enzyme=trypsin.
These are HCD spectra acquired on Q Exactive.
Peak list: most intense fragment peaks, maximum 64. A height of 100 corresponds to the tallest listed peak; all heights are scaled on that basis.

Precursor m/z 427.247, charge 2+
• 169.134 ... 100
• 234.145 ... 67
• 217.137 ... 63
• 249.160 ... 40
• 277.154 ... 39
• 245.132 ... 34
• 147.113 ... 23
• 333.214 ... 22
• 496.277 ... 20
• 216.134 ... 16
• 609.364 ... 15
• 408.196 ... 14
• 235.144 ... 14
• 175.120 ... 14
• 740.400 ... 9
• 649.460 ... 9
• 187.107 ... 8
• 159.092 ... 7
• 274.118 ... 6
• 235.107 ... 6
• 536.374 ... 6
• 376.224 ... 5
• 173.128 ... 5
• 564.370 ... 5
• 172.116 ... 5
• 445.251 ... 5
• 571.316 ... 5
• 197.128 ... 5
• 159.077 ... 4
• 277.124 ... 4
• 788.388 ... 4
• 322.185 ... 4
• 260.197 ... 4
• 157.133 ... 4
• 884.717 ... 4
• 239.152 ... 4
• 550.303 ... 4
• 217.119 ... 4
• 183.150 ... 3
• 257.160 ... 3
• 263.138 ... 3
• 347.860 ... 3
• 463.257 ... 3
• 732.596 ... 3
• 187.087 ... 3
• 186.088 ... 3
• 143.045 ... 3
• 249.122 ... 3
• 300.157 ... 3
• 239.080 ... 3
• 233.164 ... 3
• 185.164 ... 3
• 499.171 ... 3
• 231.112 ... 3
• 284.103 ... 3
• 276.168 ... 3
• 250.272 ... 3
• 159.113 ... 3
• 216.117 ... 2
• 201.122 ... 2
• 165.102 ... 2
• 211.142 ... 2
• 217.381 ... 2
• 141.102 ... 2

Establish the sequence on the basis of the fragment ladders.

The precursor has m/z 427.247 and charge 2+, which gives a neutral mass of 852.479 Da.

The y ions, taken from the C-terminus, build up from water plus a proton (19.018):
y1 147.113: +128.095 = K
y2 234.145: +87.032 = S
y3 333.214: +99.069 = V
y4 496.277: +163.063 = Y
y5 609.364: +113.087 = L/I
y6 740.400: +131.036 = M
Last y ion to whole peptide (MH+): 113.09 = L/I

Peptide matched to the spectrum: LMLYVSK, computed mass 852.478 Da. The mass differences alone cannot distinguish L from I.

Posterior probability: 99%
Annotation:
234.145: y2
217.137: a2
249.160: internal LY-CO
277.154: internal LY
245.132: b2
147.113: y1
333.214: y3
496.277: y4
216.134: y2-H2O
609.364: y5
408.196: internal MLY
235.144: internal YV-CO
740.400: y6
187.107: internal VS
376.224: internal LYV
217.119: y2-NH3
263.138: internal YV
463.257: internal LYVS
159.113: internal VS-CO